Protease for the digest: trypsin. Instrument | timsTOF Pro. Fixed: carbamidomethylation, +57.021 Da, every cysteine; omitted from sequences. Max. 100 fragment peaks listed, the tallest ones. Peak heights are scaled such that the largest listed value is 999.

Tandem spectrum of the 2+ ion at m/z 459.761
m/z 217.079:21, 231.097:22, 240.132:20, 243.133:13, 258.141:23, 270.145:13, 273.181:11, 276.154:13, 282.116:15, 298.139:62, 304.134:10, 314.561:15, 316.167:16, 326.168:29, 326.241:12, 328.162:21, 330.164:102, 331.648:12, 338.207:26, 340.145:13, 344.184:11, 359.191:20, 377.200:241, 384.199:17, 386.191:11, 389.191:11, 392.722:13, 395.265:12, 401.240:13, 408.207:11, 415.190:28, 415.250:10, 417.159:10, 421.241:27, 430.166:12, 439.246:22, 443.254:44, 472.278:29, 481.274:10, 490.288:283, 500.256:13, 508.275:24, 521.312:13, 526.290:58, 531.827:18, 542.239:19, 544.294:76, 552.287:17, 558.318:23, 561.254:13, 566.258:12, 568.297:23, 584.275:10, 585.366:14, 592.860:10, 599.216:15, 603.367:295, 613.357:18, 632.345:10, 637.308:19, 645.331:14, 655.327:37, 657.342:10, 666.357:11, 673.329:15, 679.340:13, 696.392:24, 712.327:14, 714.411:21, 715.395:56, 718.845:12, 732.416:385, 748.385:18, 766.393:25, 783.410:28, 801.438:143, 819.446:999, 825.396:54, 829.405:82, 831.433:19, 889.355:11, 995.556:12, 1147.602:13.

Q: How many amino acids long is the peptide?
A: Number of residues: 8.

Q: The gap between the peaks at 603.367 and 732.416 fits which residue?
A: Gap: 129.049 | Match: glutamate (E) | Residue mass: 129.043

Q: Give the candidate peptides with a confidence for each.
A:
  VSELLTEK (99%)

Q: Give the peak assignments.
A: internal-TE 231.097 | internal-EL 243.133 | y2-H2O 258.141 | y2 276.154 | b3-H2O 298.139 | internal-SEL 330.164 | y3-H2O 359.191 | y3 377.200 | y4-H2O 472.278 | y4 490.288 | y5-H2O 585.366 | y5 603.367 | y6-H2O 714.411 | y6-NH3 715.395 | y6 732.416 | y7-H2O 801.438 | y7 819.446